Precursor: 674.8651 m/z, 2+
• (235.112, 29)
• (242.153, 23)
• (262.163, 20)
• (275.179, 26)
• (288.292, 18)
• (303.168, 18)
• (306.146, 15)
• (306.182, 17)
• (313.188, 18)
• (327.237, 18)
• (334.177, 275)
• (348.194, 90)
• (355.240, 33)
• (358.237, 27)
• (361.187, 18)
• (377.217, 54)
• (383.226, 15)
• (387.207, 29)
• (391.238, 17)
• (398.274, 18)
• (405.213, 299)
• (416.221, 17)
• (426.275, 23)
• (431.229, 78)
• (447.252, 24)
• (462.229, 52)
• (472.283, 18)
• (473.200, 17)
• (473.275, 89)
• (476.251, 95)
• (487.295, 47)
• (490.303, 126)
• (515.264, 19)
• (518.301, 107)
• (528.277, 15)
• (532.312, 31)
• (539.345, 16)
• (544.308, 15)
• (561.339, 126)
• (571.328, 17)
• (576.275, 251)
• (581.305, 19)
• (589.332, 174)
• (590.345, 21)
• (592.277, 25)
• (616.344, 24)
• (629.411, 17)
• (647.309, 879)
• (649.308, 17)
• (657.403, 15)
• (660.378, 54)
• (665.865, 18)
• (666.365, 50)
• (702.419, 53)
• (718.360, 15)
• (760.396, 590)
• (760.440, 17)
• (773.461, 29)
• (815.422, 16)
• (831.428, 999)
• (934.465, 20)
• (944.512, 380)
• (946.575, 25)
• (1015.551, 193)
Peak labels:
y3 +GER: 361.187
y4 +T: 462.229
y5 +N: 576.275
y6 +A: 647.309
y7 +L: 760.396
y8 +A: 831.428
y8²⁺: 416.221
y9 +L: 944.512
y10 +A: 1015.551
b3 +GLY: 334.177
b4 +A: 405.213
b5 +L: 518.301
b6 +A: 589.332
b7 +L: 702.419
b8 +A: 773.461
y11-NH3²⁺: 581.305
b4-H2O: 387.207
b6-H2O: 571.328
a3: 306.182
a4: 377.217
a5: 490.303
a6: 561.339
p-H2O²⁺: 665.865
int(LYA): 348.194
Ranking:
  GLYALALANTGER - 0.99
Modified residues: none; Chemical formula: C59H97N17O19; Calculated monoisotopic mass: 1347.7147 Da; Mass error: +0.7 ppm; Matched intensity: 81%; Neutral mass: 1347.716 Da; Order not fixed by the main ion series: G1-Y3, G11-R13

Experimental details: Proteins were digested with trypsin. Mass spectrometer used: timsTOF Pro.